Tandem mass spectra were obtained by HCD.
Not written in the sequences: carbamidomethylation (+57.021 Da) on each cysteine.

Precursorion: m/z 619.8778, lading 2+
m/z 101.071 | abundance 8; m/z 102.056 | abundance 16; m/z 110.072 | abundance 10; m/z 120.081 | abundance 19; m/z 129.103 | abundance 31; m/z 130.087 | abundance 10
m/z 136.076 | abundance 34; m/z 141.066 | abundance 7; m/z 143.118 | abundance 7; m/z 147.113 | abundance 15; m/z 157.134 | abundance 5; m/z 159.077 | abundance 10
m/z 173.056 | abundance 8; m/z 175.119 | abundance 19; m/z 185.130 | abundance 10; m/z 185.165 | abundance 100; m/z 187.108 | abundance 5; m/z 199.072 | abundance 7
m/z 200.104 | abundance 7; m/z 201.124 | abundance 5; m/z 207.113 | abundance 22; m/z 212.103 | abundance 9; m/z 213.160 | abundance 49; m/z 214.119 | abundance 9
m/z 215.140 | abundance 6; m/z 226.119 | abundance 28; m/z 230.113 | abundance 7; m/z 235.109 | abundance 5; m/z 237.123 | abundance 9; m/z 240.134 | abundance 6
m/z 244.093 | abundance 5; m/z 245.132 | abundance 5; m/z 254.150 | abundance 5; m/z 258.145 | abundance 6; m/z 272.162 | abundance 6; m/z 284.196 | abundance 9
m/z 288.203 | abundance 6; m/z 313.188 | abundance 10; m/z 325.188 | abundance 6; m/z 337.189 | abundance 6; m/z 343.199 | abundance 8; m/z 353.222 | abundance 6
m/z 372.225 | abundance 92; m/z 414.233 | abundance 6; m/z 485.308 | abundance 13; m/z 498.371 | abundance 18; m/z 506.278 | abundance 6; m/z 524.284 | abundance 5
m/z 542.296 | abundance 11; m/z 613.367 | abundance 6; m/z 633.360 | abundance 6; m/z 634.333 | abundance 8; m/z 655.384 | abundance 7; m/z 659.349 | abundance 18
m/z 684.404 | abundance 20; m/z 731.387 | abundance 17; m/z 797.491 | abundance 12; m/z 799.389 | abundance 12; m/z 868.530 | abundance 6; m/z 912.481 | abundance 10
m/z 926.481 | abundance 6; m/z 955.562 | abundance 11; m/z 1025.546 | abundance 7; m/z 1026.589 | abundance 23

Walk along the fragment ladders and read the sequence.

The precursor is at m/z 619.8778, its charge is 2+, and its neutral mass is 1237.741 Da.

The y-ion series, read from the C-terminus, with a start of 19.018 (water plus a proton):
y1 147.113: +128.095 = K
y3 372.225: +225.112 = possibly P + Q
y4 485.308: +113.083 = L/I
y5 613.367: +128.059 = Q
y6 684.404: +71.037 = A
y7 797.491: +113.087 = L/I
y8 868.530: +71.039 = A
y9 955.562: +87.032 = S
y10 1026.589: +71.027 = A
Last y -> MH+ (whole peptide): 212.16 = possibly L/I + V

b ladder as read from the N-terminus, with a proton (1.007) as the base:
b2 213.160: +212.153 = possibly L/I + V
b3 284.196: +71.036 = A

Putting the steps together: <gap 212.153>ASALAQL<gap 225.112>K. This is not a full sequence. L stands for leucine or isoleucine, which have the same mass.

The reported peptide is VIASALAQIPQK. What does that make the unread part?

212.153 Da is VI, whose residues add up to 212.152.
225.112 Da is PQ, whose residues add up to 225.111.
Whole peptide: calculated 1237.739 Da, measured 1237.741.

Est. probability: 99%
Peak identities: 147.113: y1 +K, 372.225: y3 +PQ, 485.308: y4 +I, 613.367: y5 +Q, 684.404: y6 +A, 797.491: y7 +L, 868.530: y8 +A, 955.562: y9 +S, 1026.589: y10 +A, 213.160: b2 +VI, 284.196: b3 +A, 129.103: y1-H2O, 130.087: y1-NH3, 258.145: y2-NH3, 353.222: b4-H2O, 185.165: a2, 141.066: internal-AS-H2O, 157.134: internal-IA-CO, 159.077: internal-AS, 185.130: internal-IA, 200.104: internal-AQ, 212.103: internal-ASA-H2O, 226.119: internal-PQ, 230.113: internal-ASA, 254.150: internal-IAS-H2O, 272.162: internal-IAS, 313.188: internal-LAQ, 343.199: internal-IASA, 101.071: Imm-Q